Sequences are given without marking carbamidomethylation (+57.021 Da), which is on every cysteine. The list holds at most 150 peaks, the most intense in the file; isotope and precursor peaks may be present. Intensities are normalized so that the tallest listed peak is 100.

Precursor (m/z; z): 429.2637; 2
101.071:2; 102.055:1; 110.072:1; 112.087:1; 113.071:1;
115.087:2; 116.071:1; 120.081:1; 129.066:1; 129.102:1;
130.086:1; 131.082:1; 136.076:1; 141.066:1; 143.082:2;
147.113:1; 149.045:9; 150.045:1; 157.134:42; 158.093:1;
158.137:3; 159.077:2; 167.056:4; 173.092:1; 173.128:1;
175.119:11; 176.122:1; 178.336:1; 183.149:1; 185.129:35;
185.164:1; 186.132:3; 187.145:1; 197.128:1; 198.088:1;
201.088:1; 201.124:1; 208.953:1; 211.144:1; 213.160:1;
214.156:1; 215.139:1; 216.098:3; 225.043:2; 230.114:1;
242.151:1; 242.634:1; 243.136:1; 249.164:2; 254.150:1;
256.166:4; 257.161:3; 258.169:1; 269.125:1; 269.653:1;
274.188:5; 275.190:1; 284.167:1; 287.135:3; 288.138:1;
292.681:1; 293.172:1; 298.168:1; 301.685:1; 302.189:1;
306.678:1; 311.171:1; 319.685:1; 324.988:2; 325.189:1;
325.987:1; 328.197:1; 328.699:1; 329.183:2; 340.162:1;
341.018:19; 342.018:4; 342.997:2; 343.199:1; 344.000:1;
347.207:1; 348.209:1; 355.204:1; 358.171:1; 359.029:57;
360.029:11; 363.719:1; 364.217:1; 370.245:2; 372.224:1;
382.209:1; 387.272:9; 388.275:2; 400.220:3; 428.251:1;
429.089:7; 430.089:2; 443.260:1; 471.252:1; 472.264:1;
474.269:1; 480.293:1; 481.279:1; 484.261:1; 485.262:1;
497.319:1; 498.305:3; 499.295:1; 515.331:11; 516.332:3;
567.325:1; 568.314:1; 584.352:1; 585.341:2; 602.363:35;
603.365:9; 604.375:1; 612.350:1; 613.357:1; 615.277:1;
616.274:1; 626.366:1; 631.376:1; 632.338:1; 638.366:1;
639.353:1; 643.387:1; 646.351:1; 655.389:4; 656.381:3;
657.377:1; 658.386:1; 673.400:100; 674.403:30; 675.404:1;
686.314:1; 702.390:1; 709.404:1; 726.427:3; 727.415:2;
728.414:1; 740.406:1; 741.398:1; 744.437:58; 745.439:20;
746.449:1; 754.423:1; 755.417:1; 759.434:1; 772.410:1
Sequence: LAASQIVR
Confidence: 0.99
Alternative assignments: none in contention
Chemical formula: C37H68N12O11
Calculated monoisotopic mass: 856.5131 Da
Precursor error: -0.2 ppm
Intensity explained: 73%
Bond coverage: 7 of 7
From protein: LPS-assembly lipoprotein LptE (lptE, Q9KTE8)
Taxon: Vibrio cholerae
Precursor neutral mass: 856.513 Da
Residues the ladder does not order: none
Fragment assignments: {"673.400": "y6+", "744.437": "y7+", "157.134": "a2+", "185.129": "b2+", "602.363": "y5+", "674.403": "y6+ isotope", "745.439": "y7+ isotope", "175.119": "y1+", "515.331": "y4+", "603.365": "y5+ isotope", "387.272": "y3+", "274.188": "y2+", "655.389": "y6-H2O+", "256.166": "b3+", "216.098": "SQ internal", "287.135": "ASQ internal", "498.305": "y4-NH3+", "158.137": "a2+ isotope", "400.220": "ASQI internal", "186.132": "b2+ isotope", "257.161": "y2-NH3+", "726.427": "y7-H2O+", "516.332": "y4+ isotope", "370.245": "y3-NH3+", "727.415": "y7-NH3+", "101.071": "Q immonium", "159.077": "AS internal", "115.087": "AA-CO internal", "388.275": "y3+ isotope", "143.082": "AA internal", "585.341": "y5-NH3+", "329.183": "SQI internal", "301.685": "y5++", "269.125": "ASQ-H2O internal", "471.252": "b5+", "584.352": "y5-H2O+", "328.197": "y6-H2O++", "293.172": "y5-NH3++", "131.082": "AS-CO internal", "185.164": "IV-CO internal", "363.719": "y7-H2O++", "358.171": "AASQ internal", "258.169": "y4++", "675.404": "y6+ 2nd isotope", "158.093": "y1-NH3+", "746.449": "y7+ 2nd isotope", "497.319": "y4-H2O+", "213.160": "IV internal", "198.088": "SQ-H2O internal", "230.114": "AAS internal", "325.189": "b4-H2O+", "328.699": "y6-H2O++ isotope", "242.151": "QI internal", "292.681": "y5-H2O++", "176.122": "y1+ isotope", "302.189": "y5++ isotope", "428.251": "SQIV internal", "214.156": "QI-CO internal", "443.260": "a5+", "275.190": "y2+ isotope", "311.171": "SQI-H2O internal", "364.217": "y7-H2O++ isotope", "343.199": "b4+", "112.087": "R-NH3 immonium", "728.414": "y7-NH3+ isotope", "141.066": "AS-H2O internal", "288.138": "ASQ internal isotope"}

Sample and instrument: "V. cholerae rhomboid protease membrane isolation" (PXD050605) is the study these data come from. The origin of the sample is Vibrio cholerae O1 biovar El Tor str. N16961. The sample: strain: N16961; material: membrane fraction; fraction: gel band 10. Protein digestion was performed with trypsin. What were the spectra measured on? Orbitrap Fusion Lumos.